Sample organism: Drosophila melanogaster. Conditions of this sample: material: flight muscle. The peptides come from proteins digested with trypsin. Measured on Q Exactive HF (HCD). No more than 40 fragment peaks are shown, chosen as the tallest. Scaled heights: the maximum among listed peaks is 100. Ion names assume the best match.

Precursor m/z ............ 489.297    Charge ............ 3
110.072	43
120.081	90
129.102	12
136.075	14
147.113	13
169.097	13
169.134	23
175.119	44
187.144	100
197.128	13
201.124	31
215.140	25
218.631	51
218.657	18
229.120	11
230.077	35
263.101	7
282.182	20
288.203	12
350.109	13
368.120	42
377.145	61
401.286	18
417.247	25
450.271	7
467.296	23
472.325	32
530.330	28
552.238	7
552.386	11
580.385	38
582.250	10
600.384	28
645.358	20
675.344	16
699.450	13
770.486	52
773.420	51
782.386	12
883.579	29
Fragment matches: 773.420 y7; 175.119 y1; 580.385 b5; 530.330 y4; 417.247 y3; 467.296 b4; 645.358 y5; 282.182 b5-NH3 2+; 169.097 b3-NH3 2+; 552.386 a5; 450.271 b4-NH3
Possible identities:
- K[Carbamidomethyl]PAIIIGADLLER [0.60]
- [Carbamidomethyl]-KPAIIIGADLLER [0.10]
- none of these [0.30]
Too few site-determining ions to place the modification firmly.
Measured neutral mass: 1464.869 Da